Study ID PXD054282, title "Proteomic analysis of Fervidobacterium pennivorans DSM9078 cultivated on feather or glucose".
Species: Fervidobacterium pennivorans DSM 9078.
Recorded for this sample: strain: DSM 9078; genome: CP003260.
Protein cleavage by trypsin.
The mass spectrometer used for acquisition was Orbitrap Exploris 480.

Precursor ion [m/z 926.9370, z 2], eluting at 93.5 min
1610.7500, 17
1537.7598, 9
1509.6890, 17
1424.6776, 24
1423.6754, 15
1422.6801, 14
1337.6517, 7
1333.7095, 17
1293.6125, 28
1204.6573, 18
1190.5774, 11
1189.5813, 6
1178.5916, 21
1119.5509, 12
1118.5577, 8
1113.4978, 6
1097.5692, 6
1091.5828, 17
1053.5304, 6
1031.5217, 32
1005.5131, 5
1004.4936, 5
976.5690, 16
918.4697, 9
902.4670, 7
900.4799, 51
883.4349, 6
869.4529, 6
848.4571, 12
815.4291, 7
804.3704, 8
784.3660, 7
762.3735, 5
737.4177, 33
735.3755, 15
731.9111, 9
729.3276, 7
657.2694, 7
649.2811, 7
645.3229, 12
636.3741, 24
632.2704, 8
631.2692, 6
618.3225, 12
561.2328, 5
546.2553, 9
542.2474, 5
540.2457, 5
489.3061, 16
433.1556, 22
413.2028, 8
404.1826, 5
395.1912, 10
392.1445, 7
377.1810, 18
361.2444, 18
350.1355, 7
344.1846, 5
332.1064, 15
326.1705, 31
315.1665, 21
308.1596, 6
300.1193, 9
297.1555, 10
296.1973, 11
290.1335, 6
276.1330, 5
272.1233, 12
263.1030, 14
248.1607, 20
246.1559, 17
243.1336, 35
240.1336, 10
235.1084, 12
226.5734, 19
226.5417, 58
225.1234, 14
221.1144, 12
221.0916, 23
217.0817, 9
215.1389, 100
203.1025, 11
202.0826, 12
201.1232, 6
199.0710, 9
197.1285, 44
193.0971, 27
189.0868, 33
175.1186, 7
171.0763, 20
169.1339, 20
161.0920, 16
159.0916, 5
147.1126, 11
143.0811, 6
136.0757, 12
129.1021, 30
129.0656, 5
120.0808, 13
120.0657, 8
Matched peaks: y1 +K 147.1126 | y2 +T 248.1607 | y3 +L 361.2444 | y4 +Q 489.3061 | y5 +F 636.3741 | y6 +T 737.4177 | y7 +Y 900.4799 | y8 +M 1031.5217 | y9 +F 1178.5916 | y10 +D 1293.6125 | y11 +E 1422.6801 | y12 +S 1509.6890 | y13 +T 1610.7500 | b2 +EI 243.1336 | b3 +T 344.1846 | y1-18 129.1021 | b2-18 225.1234 | b3-18 326.1705 | b4-18 413.2028 | b5-18 542.2474 | b6-18 657.2694 | a2 215.1389 | int(SED) 332.1064 | int(TFQ) 377.1810 | int(EDF) 392.1445 | int(TSED) 433.1556 | int(YTFQ) 540.2457 | immonium F 120.0808 | immonium Y 136.0757 | y11 isotope 1423.6754 | y11 2nd isotope 1424.6776
Peptide: EITSEDFMYTFQLTK
Confidence in the match: almost certain
PTMs: none | Formula: C84H125N17O28S | Calculated mass: 1851.8601 Da | Precursor error: -0.3 ppm | Explained intensity: 45% | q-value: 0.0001 | Species: Fervidobacterium pennivorans | Order not shown by the fragments: E1-I2